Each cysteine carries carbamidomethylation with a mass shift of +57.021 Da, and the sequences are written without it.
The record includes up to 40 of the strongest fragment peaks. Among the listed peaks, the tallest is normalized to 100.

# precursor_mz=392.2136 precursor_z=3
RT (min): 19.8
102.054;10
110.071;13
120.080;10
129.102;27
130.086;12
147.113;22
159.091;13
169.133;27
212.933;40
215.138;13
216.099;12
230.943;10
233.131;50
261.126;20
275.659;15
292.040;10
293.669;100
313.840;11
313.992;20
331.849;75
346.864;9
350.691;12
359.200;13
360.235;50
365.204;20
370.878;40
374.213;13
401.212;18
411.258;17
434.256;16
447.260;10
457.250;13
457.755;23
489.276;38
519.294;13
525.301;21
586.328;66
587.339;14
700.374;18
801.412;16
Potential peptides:
  M[Oxidation]ILTNPEGRK [almost certain, 99%]
Modified residues: oxidation on M1 | Matched intensity: 64% | Source protein: Receptor-type tyrosine-protein phosphatase kappa (PTPRK, Q15262) | Protein positions: 467-476 | Precursor neutral mass: 1173.619 Da
Interpreted peaks: 293.67 (y5²⁺), 586.33 (y5), 360.24 (y3), 233.13 (a2), 370.88 (p-CH4SO³⁺), 489.28 (y4), 129.10 (y1-H2O), 457.76 (y8²⁺), 147.11 (y1), 525.30 (b5-CH4SO), 261.13 (b2), 401.21 (y7²⁺), 700.37 (y6), 411.26 (b4-CH4SO), 801.41 (y7), 374.21 (b3), 215.14 (int LT), 457.25 (b4-H2O), 216.10 (int TN), 350.69 (y6²⁺), 130.09 (y1-NH3), 102.05 (imm E)

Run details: Derived from Homo sapiens. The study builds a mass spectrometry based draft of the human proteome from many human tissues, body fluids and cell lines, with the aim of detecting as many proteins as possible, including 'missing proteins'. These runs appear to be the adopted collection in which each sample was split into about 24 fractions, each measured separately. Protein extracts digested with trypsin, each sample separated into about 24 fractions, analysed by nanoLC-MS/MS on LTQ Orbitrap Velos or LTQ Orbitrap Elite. The digest was prepared with trypsin. Ion dissociation was performed by HCD.